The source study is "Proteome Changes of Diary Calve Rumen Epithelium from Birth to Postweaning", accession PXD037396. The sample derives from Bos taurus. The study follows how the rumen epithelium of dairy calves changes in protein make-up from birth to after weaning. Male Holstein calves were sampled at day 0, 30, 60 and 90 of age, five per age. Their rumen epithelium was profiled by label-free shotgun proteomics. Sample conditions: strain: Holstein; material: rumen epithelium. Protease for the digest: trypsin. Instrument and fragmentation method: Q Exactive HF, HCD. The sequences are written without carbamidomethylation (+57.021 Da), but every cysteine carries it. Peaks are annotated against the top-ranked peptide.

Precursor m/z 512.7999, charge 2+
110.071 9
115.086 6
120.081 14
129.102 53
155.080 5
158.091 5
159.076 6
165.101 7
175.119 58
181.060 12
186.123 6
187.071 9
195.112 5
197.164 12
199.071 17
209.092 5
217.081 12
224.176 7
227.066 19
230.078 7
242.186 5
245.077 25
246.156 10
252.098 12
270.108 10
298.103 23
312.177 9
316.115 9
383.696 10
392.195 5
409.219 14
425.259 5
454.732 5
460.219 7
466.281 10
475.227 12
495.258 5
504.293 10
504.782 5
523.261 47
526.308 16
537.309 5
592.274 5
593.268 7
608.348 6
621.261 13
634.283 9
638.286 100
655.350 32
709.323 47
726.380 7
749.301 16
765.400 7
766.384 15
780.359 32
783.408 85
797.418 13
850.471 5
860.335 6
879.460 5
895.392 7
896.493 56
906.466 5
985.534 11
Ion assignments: 783.408 (y6+) | 175.119 (y1+) | 896.493 (y7+) | 655.350 (y5+) | 526.308 (y4+) | 766.384 (y6-NH3+) | 383.696 (y6-NH3++) | 312.177 (y2+) | 110.071 (immonium H) | 765.400 (y6-H2O+) | 224.176 (b2-H2O+) | 158.091 (y1-NH3+) | 242.186 (b2+) | 425.259 (y3+) | 879.460 (y7-NH3+) | 850.471 (b7+)
Likeliest peptide: KLQETLHR
How sure: almost certain
Not ruled out: none found
Elemental formula: C44H77N15O13
Precursor error: +2.7 ppm
Share of listed intensity explained: 32%
Protein: Plectin (PLEC, A0A3Q1MRS3)
Position in protein: 878-885
Organism: Bos taurus
Order not fixed by the main ion series: none